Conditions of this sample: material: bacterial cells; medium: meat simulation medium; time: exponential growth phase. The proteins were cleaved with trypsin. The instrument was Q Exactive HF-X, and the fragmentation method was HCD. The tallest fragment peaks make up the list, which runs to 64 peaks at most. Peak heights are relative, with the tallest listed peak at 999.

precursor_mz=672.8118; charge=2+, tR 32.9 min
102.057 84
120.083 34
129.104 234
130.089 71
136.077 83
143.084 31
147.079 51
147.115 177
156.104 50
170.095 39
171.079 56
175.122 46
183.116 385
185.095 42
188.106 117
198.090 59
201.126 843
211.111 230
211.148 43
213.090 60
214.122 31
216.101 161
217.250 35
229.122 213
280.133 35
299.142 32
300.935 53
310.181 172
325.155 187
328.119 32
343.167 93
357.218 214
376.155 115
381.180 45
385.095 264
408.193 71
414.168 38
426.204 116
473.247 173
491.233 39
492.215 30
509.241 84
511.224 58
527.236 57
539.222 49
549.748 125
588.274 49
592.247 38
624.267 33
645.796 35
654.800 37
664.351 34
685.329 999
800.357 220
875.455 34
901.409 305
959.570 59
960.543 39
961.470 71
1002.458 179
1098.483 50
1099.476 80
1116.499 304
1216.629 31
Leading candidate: EVNTTDPDYYK 99%
Modifications: none
Elemental formula: C59H85N13O23
Theoretical neutral mass: 1343.5881 Da
Precursor error: +15.5 ppm
Explained intensity: 72%
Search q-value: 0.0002
Neutral mass: 1343.609 Da
Interpreted peaks: 685.329: y5, 201.126: a2, 901.409: y7, 1116.499: y9, 129.104: y1-H2O, 211.111: b2-H2O, 800.357: y6, 229.122: b2, 325.155: b3-H2O, 1002.458: y8, 147.115: y1, 473.247: y3, 310.181: y2, 216.101: internal-NT, 549.748: y9-H2O^2, 188.106: internal-NT-CO, 426.204: b4-H2O, 376.155: internal-PDY, 343.167: b3, 102.057: a1, 136.077: imm Y, 1099.476: y9-NH3, 130.089: y1-NH3, 213.090: internal-DP, 198.090: internal-NT-H2O, 1098.483: y9-H2O, 539.222: internal-PDYY, 588.274: y4, 185.095: internal-DP-CO, 328.119: internal-DPD, 214.122: internal-VN